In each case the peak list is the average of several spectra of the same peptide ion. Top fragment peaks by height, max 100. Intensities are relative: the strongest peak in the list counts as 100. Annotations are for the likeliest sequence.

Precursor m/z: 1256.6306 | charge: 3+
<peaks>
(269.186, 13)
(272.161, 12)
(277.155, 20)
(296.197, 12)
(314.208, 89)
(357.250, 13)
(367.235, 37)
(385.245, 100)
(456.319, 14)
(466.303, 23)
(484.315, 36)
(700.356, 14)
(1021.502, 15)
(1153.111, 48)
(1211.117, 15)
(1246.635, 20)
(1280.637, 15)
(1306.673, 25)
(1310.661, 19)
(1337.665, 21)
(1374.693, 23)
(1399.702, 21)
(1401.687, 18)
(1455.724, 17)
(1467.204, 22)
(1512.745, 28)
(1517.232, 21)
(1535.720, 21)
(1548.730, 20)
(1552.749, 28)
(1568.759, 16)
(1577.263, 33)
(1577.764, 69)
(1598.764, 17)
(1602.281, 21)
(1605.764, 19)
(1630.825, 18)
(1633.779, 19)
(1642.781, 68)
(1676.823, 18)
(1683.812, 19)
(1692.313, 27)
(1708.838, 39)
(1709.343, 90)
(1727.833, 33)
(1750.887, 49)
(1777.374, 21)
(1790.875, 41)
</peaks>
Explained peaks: y15 (1750.887), y20++ (1153.111), y25++ (1455.724), y26++ (1512.745), y27++ (1577.263), y28++ (1642.781), y29++ (1692.313), y30++ (1727.833), y31++ (1777.374), b3 (314.208), b4 (385.245), b5 (484.315), b9 (1021.502), b15 (1676.823), b23++ (1306.673), b30++ (1708.838), y27-NH3++ (1568.759), y28-H2O++ (1633.779), y29-NH3++ (1683.812), b3-H2O (296.197), b4-H2O (367.235), b5-H2O (466.303), a4 (357.250), a5 (456.319), internal-YI (277.155), y27++ isotope (1577.764), b30++ isotope (1709.343)
Candidate peptides:
#1 TLVAVMENYQQADGRIEVPEVLRPYMNGLEYIG (prob. 0.90)
PTMs: none
Calculated monoisotopic mass: 3766.8699 Da
Intensity explained: 70%
Backbone bonds with an ion: 13 of 32
From protein: Serine--tRNA ligase (serS, P0A8L1)
Protein's organism: Escherichia coli
Stretches of unproven order: T1-L2, Q10-D13, G14-R15, I16-V18, P19-R23, P24-E30, Y31-G33

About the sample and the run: Organism: Escherichia coli. Peptide fragmentation: HCD.